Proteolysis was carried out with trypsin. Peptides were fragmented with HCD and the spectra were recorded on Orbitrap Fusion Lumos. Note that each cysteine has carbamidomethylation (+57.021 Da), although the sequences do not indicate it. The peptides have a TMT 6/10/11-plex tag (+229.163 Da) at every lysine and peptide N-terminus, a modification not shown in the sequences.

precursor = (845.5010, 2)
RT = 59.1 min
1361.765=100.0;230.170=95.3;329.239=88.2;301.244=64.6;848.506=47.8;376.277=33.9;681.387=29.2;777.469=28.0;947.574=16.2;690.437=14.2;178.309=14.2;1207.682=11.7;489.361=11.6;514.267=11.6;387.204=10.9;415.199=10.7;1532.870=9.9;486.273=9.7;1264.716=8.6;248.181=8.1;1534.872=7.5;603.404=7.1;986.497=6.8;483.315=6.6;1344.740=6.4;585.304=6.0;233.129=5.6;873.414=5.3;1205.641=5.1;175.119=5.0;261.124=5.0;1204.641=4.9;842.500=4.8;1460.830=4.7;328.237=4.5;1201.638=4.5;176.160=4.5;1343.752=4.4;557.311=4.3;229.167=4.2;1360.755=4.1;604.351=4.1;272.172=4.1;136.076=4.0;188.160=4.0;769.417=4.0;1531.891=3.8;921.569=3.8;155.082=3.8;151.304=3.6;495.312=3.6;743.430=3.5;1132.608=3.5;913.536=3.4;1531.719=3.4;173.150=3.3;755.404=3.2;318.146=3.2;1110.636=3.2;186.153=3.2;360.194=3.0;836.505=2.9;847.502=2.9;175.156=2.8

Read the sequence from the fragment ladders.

Taking the precursor at m/z 845.5010 with its charge of 2+, we get a neutral mass of 1688.987 Da.

y ions in order from the C-terminus, measured from water plus a proton (19.018):
y1 376.277: +357.259 = K(+229.16)
y2 489.361: +113.084 = L/I
y3 603.404: +114.043 = N
y4 690.437: +87.033 = S
y5 777.469: +87.032 = S
y6 848.506: +71.037 = A
y7 947.574: +99.068 = V
y8 1110.636: +163.062 = Y
y9 1207.682: +97.046 = P
y10 1264.716: +57.034 = G
y11 1361.765: +97.049 = P
From: last y ion; to: whole peptide (MH+); difference: 328.23 = V with the terminal +229.16

b-ion ladder, read starting at the N-terminus, from a single proton (1.007):
b1 329.239: +328.232 = V with the terminal +229.16
b3 483.315: +154.076 = a gap consistent with G + P
b5 743.430: +260.115 = a gap consistent with L/I + M(+15.99), or P + Y
b6 842.500: +99.070 = V
b7 913.536: +71.036 = A
b(n) 1201.638: +288.102 = a gap consistent with C(+57.02) + Q
Gap between the last b ion and the whole peptide (MH+, less water): 470.35 = a gap consistent with K(+229.16) + L/I

The peptide matched here is VPGPYVASSNIK; its mass is calculated as 1688.987 Da. Caveat: nothing in these steps tells L from I.

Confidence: 0.99
Peak annotations: 136.076 is immonium Y, 155.082 is internal PG, 230.170 is intact tag, 233.129 is internal PY-CO, 261.124 is internal PY, 301.244 is a1, 318.146 is internal GPY, 329.239 is b1, 360.194 is internal PYV, 376.277 is y1, 415.199 is internal PGPY, 483.315 is b3, 489.361 is y2, 514.267 is internal PGPYV, 585.304 is internal PGPYVA, 603.404 is y3, 604.351 is y9 2+, 681.387 is y11 2+, 690.437 is y4, 743.430 is b5, 777.469 is y5, 836.505 is parent-H2O 2+, 842.500 is b6, 848.506 is y6, 913.536 is b7, 947.574 is y7, 1110.636 is y8, 1201.638 is b10, 1207.682 is y9, 1264.716 is y10, 1343.752 is y11-H2O, 1344.740 is y11-NH3, 1361.765 is y11